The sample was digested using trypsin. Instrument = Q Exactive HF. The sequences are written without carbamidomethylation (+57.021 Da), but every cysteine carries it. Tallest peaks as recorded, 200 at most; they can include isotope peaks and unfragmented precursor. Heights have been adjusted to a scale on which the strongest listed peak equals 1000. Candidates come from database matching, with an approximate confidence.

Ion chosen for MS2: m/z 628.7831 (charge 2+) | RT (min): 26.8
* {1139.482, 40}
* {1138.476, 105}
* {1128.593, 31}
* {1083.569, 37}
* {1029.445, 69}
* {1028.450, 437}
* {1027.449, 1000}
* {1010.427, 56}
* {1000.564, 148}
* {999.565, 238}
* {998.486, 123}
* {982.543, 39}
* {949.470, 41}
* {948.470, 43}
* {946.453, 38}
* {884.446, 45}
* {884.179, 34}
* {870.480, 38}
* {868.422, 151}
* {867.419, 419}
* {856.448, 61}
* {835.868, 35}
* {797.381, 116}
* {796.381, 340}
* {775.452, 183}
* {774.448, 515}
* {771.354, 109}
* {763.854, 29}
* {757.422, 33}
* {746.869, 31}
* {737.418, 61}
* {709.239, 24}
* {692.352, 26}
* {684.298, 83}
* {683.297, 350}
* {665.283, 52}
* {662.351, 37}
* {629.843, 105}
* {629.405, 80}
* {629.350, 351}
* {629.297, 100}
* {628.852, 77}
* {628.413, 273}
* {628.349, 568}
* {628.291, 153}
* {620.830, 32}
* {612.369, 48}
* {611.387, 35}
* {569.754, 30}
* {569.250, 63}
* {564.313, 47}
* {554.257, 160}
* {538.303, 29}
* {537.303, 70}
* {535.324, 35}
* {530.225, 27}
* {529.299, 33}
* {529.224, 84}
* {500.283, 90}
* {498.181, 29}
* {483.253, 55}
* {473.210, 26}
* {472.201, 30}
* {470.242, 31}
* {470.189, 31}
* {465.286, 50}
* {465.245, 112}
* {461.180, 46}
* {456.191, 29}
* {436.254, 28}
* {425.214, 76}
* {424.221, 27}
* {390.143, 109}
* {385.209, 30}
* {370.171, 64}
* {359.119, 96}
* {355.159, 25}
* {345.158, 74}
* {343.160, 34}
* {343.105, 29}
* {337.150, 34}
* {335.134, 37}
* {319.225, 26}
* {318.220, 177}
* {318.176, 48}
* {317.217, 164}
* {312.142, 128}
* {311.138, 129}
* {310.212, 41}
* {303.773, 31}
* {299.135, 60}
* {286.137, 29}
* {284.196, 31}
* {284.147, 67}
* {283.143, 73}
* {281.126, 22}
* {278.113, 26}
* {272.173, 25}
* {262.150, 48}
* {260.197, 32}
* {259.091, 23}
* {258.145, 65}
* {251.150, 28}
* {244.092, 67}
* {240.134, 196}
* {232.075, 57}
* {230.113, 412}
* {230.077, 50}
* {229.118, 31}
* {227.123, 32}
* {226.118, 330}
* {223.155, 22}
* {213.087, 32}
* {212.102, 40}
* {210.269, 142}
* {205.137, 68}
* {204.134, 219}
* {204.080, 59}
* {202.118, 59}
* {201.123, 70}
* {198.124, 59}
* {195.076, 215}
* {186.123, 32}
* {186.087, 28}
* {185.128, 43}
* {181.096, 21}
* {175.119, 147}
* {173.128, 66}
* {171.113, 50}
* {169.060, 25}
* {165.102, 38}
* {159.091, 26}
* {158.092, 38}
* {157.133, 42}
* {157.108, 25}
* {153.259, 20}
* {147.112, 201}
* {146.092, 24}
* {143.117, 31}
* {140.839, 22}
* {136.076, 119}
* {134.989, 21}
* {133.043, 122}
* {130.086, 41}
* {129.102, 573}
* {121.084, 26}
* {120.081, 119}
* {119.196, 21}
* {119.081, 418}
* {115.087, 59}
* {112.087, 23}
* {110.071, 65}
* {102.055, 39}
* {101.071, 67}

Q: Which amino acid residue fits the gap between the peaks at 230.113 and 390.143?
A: The spacing of 160.030 matches cysteine (C) with carbamidomethylation, whose residue mass is 160.031.

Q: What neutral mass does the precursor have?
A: Result 1255.552 Da; calc: (m/z − 1.00728) × 2.

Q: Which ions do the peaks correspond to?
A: y1 +R = 175.119, y2 +S = 262.150, y3 +Y = 425.214, y4 +E = 554.257, y5 +E = 683.297, y6 +L = 796.381, y7 +A = 867.419, y8 +C = 1027.449, b2 +TQ = 230.113, b3 +C = 390.143, b4 +A = 461.180, y1-H2O = 157.108, y1-NH3 = 158.092, y5-H2O = 665.283, y8-NH3 = 1010.427, y9-NH3 = 1138.476, y9-H2O^2 = 569.250, b2-H2O = 212.102, b2-NH3 = 213.087, a2 = 202.118, internal CAL = 345.158, imm(Q) = 101.071, imm(E) = 102.055, imm(R-NH3) = 112.087, imm(C(cam)) = 133.043, imm(Y) = 136.076, y9-H2O^2 iso1 = 569.754, y5 iso1 = 684.298, y6 iso1 = 797.381, y7 iso1 = 868.422, y8 iso1 = 1028.450, y8 iso2 = 1029.445, y9-NH3 iso1 = 1139.482

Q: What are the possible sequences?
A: TQCALEEYSR
Certainty: 99%
Not ruled out: none found